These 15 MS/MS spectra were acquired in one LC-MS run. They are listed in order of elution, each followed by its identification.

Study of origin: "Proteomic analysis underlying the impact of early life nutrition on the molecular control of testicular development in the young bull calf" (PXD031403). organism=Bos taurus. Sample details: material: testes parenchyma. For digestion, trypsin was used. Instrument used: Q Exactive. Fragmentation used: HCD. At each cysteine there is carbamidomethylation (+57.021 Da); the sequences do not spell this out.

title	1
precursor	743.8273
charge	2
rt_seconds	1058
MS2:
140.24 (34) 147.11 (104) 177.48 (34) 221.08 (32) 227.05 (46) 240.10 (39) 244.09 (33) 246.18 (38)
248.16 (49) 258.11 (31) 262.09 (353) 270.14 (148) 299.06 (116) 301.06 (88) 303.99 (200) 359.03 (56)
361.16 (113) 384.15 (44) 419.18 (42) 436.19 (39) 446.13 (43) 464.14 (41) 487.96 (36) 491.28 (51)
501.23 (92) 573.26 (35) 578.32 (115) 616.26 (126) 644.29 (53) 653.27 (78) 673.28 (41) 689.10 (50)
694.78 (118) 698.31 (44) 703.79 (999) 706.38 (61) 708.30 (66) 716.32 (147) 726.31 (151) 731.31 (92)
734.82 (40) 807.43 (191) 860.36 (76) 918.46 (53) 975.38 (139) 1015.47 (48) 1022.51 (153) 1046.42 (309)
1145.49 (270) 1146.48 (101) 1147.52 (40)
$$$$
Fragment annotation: 147.11 is y1, 246.18 is y2, 244.09 is b2, 731.31 is b6, 860.36 is b7, 975.38 is b8, 734.82 is p-H2O²⁺
Top hit: QDNLEMEDEHVK 90%
Theoretical neutral mass: 1485.6406 Da | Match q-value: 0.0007 | From protein: non-specific serine/threonine protein kinase (NEK1, A0AAA9TSB6) | Taxon: Bos taurus

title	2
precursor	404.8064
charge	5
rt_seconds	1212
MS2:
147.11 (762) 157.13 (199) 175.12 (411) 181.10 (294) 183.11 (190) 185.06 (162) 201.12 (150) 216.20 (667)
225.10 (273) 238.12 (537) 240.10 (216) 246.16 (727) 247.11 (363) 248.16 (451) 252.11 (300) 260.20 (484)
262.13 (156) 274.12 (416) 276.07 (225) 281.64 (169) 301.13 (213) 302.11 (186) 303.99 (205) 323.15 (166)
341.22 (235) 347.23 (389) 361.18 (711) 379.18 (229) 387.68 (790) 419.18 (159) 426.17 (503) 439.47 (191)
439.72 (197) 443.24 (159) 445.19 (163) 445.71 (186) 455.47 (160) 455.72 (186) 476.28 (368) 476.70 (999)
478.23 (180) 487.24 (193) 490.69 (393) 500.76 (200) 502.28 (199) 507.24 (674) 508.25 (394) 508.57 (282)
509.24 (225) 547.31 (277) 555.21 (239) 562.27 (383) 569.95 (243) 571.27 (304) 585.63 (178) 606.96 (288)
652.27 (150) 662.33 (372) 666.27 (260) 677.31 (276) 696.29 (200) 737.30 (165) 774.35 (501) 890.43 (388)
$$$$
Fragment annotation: 147.11 is y1, 508.57 is y12³⁺, 569.95 is y14³⁺, 455.72 is b8²⁺, 662.33 is b11²⁺, 157.13 is a2
Top hit: LAQALHEM[Oxidation]REQHDAQVK 90%
Theoretical neutral mass: 2018.9956 Da | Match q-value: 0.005 | From protein: Lamin-B1 (LMNB1, A0AAA9TNY2) | Taxon: Bos taurus

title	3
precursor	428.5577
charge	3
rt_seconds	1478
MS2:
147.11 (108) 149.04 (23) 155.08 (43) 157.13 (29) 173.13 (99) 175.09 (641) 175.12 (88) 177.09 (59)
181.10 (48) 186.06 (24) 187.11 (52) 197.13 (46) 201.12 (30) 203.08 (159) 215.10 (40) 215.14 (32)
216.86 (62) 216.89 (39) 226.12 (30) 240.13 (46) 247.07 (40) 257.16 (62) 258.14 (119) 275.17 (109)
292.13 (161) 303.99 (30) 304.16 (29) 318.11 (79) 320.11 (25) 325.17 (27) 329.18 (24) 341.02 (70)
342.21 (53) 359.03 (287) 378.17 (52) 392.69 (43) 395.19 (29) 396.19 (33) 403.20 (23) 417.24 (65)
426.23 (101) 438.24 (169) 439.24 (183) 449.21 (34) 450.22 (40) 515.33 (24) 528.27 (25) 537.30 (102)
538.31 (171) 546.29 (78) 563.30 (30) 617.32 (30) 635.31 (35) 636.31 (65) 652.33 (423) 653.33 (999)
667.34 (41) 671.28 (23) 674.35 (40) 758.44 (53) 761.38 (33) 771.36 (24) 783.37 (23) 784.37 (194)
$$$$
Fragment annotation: 175.12 is y1, 304.16 is y2, 417.24 is y3, 546.29 is y4, 617.32 is y5, 674.35 is y6, 761.38 is y7, 258.14 is b2, 426.23 is b4, 667.34 is b7, 528.27 is y4-H2O, 240.13 is b2-H2O, 325.17 is b7-H2O²⁺
Top hit: KEPAPSGAELER 90%
Theoretical neutral mass: 1282.6517 Da | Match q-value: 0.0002 | From protein: LIM domain 7 (LMO7, A0A3Q1M7E1) | Taxon: Bos taurus

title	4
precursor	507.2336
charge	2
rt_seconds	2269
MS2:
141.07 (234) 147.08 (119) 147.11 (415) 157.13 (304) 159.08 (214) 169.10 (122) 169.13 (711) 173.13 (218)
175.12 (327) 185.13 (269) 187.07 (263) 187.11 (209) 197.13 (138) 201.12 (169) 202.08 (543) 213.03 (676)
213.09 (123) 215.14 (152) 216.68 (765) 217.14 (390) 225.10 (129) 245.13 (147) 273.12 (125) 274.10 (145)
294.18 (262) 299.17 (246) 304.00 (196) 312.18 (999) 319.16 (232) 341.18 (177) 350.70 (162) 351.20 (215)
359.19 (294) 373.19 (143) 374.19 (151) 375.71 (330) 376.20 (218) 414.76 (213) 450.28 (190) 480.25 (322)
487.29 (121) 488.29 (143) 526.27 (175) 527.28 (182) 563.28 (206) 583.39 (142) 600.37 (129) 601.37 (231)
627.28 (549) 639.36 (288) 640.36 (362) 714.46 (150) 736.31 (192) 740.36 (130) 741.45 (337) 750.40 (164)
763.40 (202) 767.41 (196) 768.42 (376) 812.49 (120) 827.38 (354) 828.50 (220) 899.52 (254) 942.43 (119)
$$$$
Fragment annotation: 147.11 is y1, 294.18 is y2, 480.25 is y4, 627.28 is y5, 740.36 is y6, 827.38 is y7, 942.43 is y8, 187.07 is b2, 274.10 is b3, 563.28 is y5-CH4SO, 763.40 is y7-CH4SO, 159.08 is a2
Top hit: ADSLM[Oxidation]GEFK 99%
Theoretical neutral mass: 1012.4535 Da | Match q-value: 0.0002 | From protein: Myoferlin (MYOF, F1N3I4) | Taxon: Bos taurus
Probable second peptide in the scan: IANLLKPDK/2 at m/z 506.31, with 185.13 is b2, 299.17 is b3, 359.19 is y3, 487.29 is y4, 600.37 is y5

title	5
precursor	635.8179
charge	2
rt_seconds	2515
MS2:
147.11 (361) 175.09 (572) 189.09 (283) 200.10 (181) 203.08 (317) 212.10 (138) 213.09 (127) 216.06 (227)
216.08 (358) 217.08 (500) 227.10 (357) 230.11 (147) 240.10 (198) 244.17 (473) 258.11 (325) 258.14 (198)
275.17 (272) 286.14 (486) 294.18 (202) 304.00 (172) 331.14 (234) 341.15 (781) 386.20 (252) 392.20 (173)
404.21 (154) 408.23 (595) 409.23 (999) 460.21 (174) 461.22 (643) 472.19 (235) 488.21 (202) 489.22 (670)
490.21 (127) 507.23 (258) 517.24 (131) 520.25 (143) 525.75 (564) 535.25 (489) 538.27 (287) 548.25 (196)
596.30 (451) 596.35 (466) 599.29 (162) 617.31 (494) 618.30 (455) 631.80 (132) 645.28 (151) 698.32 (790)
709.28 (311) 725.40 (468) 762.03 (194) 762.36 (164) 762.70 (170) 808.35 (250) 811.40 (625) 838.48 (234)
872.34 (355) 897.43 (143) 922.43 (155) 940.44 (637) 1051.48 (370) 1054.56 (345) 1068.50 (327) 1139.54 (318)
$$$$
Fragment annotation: 596.35 is y6, 725.40 is y7, 838.48 is y8, 1054.56 is y10, 217.08 is b2, 189.09 is a2
Top hit: SESEIEPGLGPR 90%
Theoretical neutral mass: 1269.6201 Da | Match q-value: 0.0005 | From protein: LAS1 like ribosome biosis factor (LAS1L, A0AAA9SQQ3) | Taxon: Bos taurus

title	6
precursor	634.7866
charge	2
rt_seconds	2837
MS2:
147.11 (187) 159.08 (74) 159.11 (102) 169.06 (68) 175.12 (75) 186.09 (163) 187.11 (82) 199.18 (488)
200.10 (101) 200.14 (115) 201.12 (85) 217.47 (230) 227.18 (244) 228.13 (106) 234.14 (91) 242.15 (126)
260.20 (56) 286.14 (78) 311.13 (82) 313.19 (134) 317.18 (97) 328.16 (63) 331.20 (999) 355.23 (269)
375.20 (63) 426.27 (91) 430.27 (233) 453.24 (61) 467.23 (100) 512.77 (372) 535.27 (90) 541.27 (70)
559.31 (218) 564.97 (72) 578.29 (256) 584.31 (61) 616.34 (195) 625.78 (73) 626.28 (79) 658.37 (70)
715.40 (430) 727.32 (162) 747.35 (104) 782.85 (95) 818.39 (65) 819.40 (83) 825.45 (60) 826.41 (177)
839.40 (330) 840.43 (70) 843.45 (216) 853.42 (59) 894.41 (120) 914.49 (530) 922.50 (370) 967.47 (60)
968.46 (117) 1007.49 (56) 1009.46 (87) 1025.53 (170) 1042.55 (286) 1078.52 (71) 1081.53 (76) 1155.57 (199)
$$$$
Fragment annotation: 147.11 is y1, 747.35 is y7, 894.41 is y8, 1009.46 is y9, 159.08 is b2, 625.78 is p-H2O²⁺, 626.28 is p-NH3²⁺
Top hit: TGTDFDADALDK 90%
Theoretical neutral mass: 1267.5568 Da | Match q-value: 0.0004 | From protein: Caspase-8 (CASP8, Q2LGB8) | Taxon: Bos taurus
Probable second peptide in the scan: LLQAQGVEVPSK/2 at m/z 634.86, with 227.18 is b2, 234.14 is y2, 331.20 is y3, 355.23 is b3, 426.27 is b4, 430.27 is y4, 559.31 is y5, 658.37 is y6, 715.40 is y7, 843.45 is y8, 914.49 is y9, 1042.55 is y10

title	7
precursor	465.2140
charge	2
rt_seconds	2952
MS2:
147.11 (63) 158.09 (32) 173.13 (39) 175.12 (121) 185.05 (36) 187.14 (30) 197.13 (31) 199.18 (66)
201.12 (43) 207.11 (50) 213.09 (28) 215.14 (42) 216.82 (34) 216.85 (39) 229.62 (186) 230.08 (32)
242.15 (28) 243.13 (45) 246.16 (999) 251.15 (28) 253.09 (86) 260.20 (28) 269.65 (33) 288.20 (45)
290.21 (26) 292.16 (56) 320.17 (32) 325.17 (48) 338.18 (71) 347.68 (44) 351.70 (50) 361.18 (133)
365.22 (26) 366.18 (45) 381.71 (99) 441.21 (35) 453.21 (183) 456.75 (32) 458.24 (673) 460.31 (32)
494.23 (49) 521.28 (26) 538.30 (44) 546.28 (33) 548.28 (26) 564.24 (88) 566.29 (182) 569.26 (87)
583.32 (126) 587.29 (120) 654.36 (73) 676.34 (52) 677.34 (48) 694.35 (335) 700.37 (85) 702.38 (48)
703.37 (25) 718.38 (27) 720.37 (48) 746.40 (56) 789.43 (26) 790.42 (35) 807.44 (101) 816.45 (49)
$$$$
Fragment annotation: 147.11 is y1, 365.22 is y3, 583.32 is y5, 292.16 is y5²⁺, 654.36 is y6, 201.12 is y2-NH3, 566.29 is y5-NH3
Top hit: DCAAFFAK 90%
Theoretical neutral mass: 928.4113 Da | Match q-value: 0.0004 | From protein: Exocyst complex component Sec8 (EXOC4, A6QLD1) | Taxon: Bos taurus

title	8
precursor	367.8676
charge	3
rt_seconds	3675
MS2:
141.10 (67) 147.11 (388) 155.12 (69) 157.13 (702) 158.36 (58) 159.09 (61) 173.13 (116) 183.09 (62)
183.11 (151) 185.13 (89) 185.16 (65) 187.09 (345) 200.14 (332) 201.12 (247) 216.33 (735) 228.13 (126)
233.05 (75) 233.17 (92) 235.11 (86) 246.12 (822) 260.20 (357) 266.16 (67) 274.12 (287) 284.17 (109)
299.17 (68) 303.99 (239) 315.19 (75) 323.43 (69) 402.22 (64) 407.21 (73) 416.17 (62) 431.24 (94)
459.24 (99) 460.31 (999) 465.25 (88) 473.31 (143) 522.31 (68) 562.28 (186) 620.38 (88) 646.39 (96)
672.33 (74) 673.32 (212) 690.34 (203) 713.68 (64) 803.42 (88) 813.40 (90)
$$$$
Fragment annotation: 147.11 is y1, 284.17 is y2, 431.24 is y3, 562.28 is y4, 690.34 is y5, 803.42 is y6, 402.22 is y6²⁺, 459.24 is y7²⁺, 185.13 is b2, 299.17 is b3, 266.16 is y2-H2O, 673.32 is y5-NH3, 522.31 is b5-H2O, 157.13 is a2, 416.17 is MFH internal
Top hit: AINLQMFHK 99%
Theoretical neutral mass: 1100.5801 Da | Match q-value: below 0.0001 | From protein: RUN and FYVE domain-containing protein 1 (RUFY1, A0AAA9T405) | Taxon: Bos taurus

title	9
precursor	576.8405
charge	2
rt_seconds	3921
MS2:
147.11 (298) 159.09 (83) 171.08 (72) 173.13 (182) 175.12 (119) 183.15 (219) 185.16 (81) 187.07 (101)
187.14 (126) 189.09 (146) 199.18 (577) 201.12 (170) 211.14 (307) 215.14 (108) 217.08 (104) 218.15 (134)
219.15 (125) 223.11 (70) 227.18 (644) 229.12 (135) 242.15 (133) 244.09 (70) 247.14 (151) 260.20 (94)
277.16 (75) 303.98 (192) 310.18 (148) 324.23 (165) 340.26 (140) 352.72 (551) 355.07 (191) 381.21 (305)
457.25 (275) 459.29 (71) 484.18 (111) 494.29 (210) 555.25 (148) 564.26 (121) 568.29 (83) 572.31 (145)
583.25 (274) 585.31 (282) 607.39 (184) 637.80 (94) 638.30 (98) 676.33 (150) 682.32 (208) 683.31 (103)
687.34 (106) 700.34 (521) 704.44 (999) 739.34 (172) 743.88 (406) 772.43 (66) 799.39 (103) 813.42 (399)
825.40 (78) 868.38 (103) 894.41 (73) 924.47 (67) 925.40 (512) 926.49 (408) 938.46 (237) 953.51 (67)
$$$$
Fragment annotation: 175.12 is y1, 457.25 is y4, 585.31 is y5, 700.34 is y6, 813.42 is y7, 227.18 is b2, 340.26 is b3, 568.29 is y5-NH3, 682.32 is y6-H2O, 683.31 is y6-NH3, 199.18 is a2
Top hit: LLLLDQPANR 99%
Theoretical neutral mass: 1151.6663 Da | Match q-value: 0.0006 | From protein: Plexin-A1 (PLXNA1, E1BFR4) | Taxon: Bos taurus

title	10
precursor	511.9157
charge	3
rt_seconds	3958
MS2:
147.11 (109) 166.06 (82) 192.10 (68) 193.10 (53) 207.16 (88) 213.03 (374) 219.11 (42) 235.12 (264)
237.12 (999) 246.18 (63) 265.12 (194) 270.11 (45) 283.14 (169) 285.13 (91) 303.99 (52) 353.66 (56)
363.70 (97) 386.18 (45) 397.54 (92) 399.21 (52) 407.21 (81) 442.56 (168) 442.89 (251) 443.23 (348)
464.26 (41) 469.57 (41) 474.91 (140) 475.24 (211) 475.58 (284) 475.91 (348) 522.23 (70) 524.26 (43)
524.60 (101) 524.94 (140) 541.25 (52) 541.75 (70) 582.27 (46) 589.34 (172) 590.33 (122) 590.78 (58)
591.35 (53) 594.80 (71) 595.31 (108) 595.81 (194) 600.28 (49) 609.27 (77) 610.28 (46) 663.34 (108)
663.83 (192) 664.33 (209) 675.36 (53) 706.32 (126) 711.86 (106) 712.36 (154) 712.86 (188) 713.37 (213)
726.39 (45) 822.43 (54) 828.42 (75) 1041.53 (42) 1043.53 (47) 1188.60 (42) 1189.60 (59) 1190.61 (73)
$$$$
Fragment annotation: 407.21 is y3, 522.23 is y4, 609.27 is y5, 706.32 is y6, 353.66 is y6²⁺, 828.42 is b7
Top hit: ITFHITDPSDMTR 90%
Theoretical neutral mass: 1532.7293 Da | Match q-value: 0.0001

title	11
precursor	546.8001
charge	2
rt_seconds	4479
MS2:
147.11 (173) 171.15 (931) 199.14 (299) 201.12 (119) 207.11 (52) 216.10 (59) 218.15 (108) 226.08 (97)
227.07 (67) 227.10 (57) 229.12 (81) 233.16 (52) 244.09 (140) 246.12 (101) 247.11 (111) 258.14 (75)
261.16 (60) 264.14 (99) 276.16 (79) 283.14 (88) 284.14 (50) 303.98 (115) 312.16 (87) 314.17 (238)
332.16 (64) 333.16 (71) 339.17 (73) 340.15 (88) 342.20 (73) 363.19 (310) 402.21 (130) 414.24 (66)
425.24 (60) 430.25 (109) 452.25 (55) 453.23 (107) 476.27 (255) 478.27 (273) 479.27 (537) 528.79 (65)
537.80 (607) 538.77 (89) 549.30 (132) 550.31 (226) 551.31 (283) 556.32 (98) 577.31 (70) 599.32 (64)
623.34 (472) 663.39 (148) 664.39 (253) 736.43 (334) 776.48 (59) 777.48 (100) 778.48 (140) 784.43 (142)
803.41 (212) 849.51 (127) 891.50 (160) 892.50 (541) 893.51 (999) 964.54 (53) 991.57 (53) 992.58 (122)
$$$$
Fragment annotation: 147.11 is y1, 276.16 is y2, 363.19 is y3, 476.27 is y4, 623.34 is y5, 736.43 is y6, 849.51 is y7, 964.54 is y8, 244.09 is b2, 258.14 is y2-H2O, 226.08 is b2-H2O, 227.07 is b2-NH3, 339.17 is b3-H2O, 340.15 is b3-NH3, 452.25 is b4-H2O, 453.23 is b4-NH3, 599.32 is b5-H2O, 216.10 is a2, 537.80 is p-H2O²⁺, 342.20 is DIL internal
Top hit: QDILFLSEK 99%
Theoretical neutral mass: 1091.5863 Da | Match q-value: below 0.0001 | From protein: Membrane cofactor protein (CD46, A0A3Q1M3Z1) | Taxon: Bos taurus

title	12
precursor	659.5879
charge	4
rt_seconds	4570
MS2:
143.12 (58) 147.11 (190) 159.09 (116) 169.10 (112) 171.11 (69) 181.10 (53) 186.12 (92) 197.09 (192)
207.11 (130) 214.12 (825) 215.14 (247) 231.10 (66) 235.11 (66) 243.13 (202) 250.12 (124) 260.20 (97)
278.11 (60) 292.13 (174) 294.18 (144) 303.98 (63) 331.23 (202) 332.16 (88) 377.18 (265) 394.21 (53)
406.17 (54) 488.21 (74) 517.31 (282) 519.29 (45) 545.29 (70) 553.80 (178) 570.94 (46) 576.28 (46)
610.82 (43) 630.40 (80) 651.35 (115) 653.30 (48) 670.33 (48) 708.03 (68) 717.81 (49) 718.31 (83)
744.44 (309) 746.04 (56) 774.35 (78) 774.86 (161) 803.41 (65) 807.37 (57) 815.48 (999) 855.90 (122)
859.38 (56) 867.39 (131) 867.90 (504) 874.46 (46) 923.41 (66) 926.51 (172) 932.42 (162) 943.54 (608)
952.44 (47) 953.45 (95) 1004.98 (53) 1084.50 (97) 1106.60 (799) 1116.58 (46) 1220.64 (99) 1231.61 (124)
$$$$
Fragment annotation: 147.11 is y1, 214.12 is y5³⁺, 803.41 is y6, 807.37 is y13²⁺, 855.90 is y14²⁺, 570.94 is y14³⁺, 1004.98 is y17²⁺, 670.33 is y17³⁺, 708.03 is y18³⁺, 171.11 is b2, 143.12 is a2, 159.09 is imm W
Top hit: VATELLALNPHWDGDTVYHEARK 90%
Theoretical neutral mass: 2634.3190 Da | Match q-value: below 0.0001 | From protein: Lactoperoxidase (PXDN, A0A3Q1LMN6) | Taxon: Bos taurus

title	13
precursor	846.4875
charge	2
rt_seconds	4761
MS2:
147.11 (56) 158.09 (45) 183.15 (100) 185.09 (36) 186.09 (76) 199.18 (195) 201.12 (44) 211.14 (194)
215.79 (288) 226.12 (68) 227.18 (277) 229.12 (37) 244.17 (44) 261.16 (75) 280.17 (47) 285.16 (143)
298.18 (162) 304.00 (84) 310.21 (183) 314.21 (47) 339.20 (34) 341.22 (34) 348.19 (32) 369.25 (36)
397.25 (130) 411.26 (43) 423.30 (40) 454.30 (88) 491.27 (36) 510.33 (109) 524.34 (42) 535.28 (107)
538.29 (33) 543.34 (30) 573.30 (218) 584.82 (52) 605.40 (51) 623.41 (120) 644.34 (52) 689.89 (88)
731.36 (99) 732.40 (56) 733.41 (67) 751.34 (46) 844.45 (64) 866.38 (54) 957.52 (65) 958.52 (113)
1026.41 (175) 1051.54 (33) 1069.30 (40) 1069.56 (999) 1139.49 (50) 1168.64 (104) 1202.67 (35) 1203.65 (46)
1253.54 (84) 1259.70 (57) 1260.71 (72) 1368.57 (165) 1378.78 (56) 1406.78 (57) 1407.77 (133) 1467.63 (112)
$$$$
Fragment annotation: 147.11 is y1, 261.16 is y2, 348.19 is y3, 573.30 is y5, 644.34 is y6, 731.36 is y7, 844.45 is y8, 1069.56 is y10, 535.28 is y10²⁺, 1168.64 is y11, 584.82 is y11²⁺, 1378.78 is y13, 689.89 is y13²⁺, 733.41 is y14²⁺, 227.18 is b2, 314.21 is b3, 411.26 is b4, 524.34 is b5, 623.41 is b6, 1051.54 is y10-H2O, 605.40 is b6-H2O, 199.18 is a2, 183.15 is PI-CO internal, 185.09 is SP internal, 201.12 is LS internal, 211.14 is PI internal, 226.12 is PQ internal, 280.17 is LSP-H2O internal, 298.18 is LSP internal, 310.21 is PIV internal, 339.20 is PQI internal, 397.25 is SPIV internal
Top hit: LLSPIVPQISAPQSNK 99%
Theoretical neutral mass: 1690.9618 Da | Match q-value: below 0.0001 | From protein: Nuclear pore complex protein Nup93 (NUP93, A5PJZ5) | Taxon: Bos taurus
Probable second peptide in the scan: ILVDNLCDMEMVNK/2 at m/z 847.40, with 491.27 is y4, 866.38 is y7, 1026.41 is y8, 1139.49 is y9, 1253.54 is y10, 1467.63 is y12

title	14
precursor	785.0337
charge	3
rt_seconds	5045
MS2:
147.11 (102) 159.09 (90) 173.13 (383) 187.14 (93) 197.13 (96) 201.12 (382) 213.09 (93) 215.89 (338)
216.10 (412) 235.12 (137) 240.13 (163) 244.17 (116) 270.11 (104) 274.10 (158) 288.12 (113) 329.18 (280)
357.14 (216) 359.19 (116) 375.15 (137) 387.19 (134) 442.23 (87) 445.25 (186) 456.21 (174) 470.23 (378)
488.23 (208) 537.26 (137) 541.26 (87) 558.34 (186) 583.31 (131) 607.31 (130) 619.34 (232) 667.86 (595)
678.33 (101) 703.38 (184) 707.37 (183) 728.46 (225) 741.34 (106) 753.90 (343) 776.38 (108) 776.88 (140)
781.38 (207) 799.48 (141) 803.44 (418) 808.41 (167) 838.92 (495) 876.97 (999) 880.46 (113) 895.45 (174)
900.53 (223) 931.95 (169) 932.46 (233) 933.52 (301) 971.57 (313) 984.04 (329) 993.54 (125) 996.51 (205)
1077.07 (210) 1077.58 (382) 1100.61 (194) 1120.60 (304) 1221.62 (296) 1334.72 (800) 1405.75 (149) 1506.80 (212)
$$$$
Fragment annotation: 147.11 is y1, 537.26 is y4, 707.37 is y6, 808.41 is y7, 895.45 is y8, 996.51 is y9, 288.12 is b3, 741.34 is b7, 270.11 is b3-H2O
Top hit: EASPDQISPVSDMTSTGLFQDK 90%
Theoretical neutral mass: 2352.0791 Da | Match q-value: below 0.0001 | From protein: Microtubule associated protein 1B (MAP1B, A0A3Q1MTY6) | Taxon: Bos taurus
Probable second peptide in the scan: ISGETIFVTAPHEATAGIIGVNR/3 at m/z 785.09, with 201.12 is b2, 387.19 is b4, 445.25 is y4, 488.23 is b5, 558.34 is y5, 900.53 is y9, 971.57 is y10, 1100.61 is y11, 1334.72 is y13, 1405.75 is y14, 1506.80 is y15

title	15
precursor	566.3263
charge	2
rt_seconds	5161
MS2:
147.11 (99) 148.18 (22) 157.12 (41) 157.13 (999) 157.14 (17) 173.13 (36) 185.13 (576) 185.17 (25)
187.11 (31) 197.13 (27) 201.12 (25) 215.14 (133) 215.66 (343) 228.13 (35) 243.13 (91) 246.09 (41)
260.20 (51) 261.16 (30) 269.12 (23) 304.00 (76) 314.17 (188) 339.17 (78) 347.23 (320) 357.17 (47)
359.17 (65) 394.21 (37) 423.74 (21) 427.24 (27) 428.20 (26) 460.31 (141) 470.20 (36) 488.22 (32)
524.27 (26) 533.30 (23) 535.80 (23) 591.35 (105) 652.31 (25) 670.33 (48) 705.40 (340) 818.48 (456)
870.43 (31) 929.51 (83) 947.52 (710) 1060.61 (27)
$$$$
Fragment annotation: 147.11 is y1, 260.20 is y2, 347.23 is y3, 460.31 is y4, 591.35 is y5, 705.40 is y6, 818.48 is y7, 947.52 is y8, 1060.61 is y9, 185.13 is b2, 314.17 is b3, 929.51 is y8-H2O, 524.27 is b5-NH3, 157.13 is a2, 173.13 is IS-CO internal, 201.12 is IS internal, 215.14 is LE-CO internal, 228.13 is LN internal, 243.13 is LE internal, 246.09 is NM internal, 339.17 is ELN-H2O internal, 357.17 is ELN internal, 359.17 is LNM internal, 488.22 is ELNM internal
Top hit: ALELNMISLK 99%
Theoretical neutral mass: 1130.6369 Da | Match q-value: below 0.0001 | From protein: Phosphoserine aminotransferase (PSAT1, A0A3S5ZPF7) | Taxon: Bos taurus